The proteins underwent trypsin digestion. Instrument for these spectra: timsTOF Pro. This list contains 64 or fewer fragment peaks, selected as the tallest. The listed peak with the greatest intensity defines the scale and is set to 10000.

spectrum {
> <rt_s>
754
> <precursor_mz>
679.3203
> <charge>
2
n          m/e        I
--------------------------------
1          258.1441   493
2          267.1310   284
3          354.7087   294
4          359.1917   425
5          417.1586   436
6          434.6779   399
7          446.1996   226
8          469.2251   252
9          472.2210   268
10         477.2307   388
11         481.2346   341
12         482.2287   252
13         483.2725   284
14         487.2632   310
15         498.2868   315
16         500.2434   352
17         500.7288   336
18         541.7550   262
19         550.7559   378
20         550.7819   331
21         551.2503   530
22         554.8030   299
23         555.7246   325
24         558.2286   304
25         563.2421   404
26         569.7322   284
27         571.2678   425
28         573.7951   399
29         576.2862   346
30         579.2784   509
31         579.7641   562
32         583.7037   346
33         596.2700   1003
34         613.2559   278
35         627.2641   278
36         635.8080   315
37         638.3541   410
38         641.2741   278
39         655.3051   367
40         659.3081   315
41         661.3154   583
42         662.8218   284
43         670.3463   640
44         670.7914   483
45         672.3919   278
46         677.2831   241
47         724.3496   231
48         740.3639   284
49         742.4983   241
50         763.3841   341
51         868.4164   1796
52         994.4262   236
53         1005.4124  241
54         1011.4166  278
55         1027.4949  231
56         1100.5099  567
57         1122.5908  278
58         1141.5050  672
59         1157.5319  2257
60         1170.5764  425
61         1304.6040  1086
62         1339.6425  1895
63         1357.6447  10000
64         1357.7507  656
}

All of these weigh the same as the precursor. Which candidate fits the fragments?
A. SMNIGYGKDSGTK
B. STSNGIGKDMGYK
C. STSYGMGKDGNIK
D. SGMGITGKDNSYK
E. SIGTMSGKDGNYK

SIGTMSGKDGNYK, candidate E. Compare the matched b and y ions: 2 for A, 2 for B, 1 for C, 2 for D and 10 for E.

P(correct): 90%
Fragment ions:
| m/z | ion |
|---|---|
| 258.1441 | b3 |
| 359.1917 | b4 |
| 472.2210 | b5-H2O |
| 481.2346 | y4 |
| 541.7550 | y10-H2O²⁺ |
| 550.7559 | y10²⁺ |
| 596.2700 | y5 |
| 635.8080 | y12²⁺ |
| 724.3496 | y6 |
| 763.3841 | y7-H2O |
| 868.4164 | y8 |
| 1100.5099 | y10 |
| 1157.5319 | y11 |
| 1357.6447 | p |